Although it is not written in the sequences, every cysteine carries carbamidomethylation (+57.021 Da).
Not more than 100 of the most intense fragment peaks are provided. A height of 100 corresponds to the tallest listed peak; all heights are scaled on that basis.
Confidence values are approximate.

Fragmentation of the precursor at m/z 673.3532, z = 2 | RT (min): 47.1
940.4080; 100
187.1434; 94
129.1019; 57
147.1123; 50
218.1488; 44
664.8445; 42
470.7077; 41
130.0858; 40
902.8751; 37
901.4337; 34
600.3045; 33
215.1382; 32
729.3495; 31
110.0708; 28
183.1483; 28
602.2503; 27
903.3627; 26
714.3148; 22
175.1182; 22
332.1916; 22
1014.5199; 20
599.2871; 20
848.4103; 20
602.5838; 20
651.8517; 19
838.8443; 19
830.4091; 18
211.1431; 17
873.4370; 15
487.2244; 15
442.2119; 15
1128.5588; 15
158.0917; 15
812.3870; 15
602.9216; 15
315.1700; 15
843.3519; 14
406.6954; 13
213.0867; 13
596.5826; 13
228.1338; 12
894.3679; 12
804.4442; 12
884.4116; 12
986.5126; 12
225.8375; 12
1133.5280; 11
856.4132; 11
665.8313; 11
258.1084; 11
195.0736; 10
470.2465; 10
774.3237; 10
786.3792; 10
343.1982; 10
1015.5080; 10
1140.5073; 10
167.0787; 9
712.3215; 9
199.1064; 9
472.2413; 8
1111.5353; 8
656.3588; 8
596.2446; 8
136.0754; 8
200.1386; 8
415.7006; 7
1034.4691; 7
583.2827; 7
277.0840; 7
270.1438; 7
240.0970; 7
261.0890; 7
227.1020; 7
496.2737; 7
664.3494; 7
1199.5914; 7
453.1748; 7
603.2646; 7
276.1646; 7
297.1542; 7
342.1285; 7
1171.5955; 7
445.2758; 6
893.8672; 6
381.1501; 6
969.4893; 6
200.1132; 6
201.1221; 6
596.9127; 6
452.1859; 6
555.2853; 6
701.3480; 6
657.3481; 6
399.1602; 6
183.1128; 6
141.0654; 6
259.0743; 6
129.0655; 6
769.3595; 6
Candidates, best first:
* (+43.01)-RDTALETALNAK (confidence 0.55)
* other (confidence 0.45)
Observed mass: 1344.692 Da
Assignments: 129.1019 is y1-18, 130.0858 is y1-17, 147.1123 is y1, 200.1132 is b1, 200.1386 is y2-18, 201.1221 is y2-17, 218.1488 is y2, 332.1916 is y3, 399.1602 is b3-17, 406.6954 is b7-18^2, 415.7006 is b7^2, 442.2119 is b8-18^2, 445.2758 is y4, 487.2244 is b4, 583.2827 is b5-17, 600.3045 is b5, 664.3494 is precursor-18^2, 664.8445 is precursor-17^2, 712.3215 is b6-17, 729.3495 is b6, 812.3870 is b7-18, 873.4370 is a8, 884.4116 is b8-17, 901.4337 is b8, 1014.5199 is b9, 1111.5353 is b10-17, 1128.5588 is b10, 1171.5955 is a11, 1199.5914 is b11

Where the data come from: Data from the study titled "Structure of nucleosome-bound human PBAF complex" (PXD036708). Species of origin: Homo sapiens. Protease: trypsin. Setup: Q Exactive, HCD.